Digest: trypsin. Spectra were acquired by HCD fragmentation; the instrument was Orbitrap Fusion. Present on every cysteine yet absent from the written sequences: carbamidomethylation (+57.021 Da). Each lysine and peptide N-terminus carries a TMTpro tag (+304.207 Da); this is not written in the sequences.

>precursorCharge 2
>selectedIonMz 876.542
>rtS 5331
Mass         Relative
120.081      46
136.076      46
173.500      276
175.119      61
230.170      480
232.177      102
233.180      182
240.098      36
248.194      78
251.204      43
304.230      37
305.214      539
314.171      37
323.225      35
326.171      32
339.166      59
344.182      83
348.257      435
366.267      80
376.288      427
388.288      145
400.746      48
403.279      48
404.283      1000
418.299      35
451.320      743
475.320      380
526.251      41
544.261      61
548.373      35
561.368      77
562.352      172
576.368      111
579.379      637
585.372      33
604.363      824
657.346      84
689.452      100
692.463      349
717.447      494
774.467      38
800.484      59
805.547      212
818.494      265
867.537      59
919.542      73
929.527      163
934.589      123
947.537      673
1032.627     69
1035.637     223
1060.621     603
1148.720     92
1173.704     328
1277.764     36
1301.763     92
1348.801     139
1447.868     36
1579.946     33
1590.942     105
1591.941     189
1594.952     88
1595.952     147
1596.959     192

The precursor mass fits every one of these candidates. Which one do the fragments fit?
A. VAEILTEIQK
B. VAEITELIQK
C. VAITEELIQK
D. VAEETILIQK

Candidate B, VAEITELIQK. In terms of matched b and y ions, the counts are 14 for A, 18 for B, 15 for C and 14 for D.

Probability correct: 99%
Assigned peaks: 305.214 is intact tag | 314.171 is AEI internal | 326.171 is EIT-18 internal | 344.182 is EIT internal | 376.288 is a1 | 404.283 is b1 | 451.320 is y1 | 475.320 is b2 | 561.368 is y2-18 | 562.352 is y2-17 | 576.368 is a3 | 579.379 is y2 | 604.363 is b3 | 689.452 is a4 | 692.463 is y3 | 717.447 is b4 | 800.484 is b5-18 | 805.547 is y4 | 818.494 is b5 | 867.537 is p-18^2 | 919.542 is a6 | 929.527 is b6-18 | 934.589 is y5 | 947.537 is b6 | 1032.627 is a7 | 1035.637 is y6 | 1060.621 is b7 | 1148.720 is y7 | 1173.704 is b8 | 1277.764 is y8 | 1301.763 is b9 | 1348.801 is y9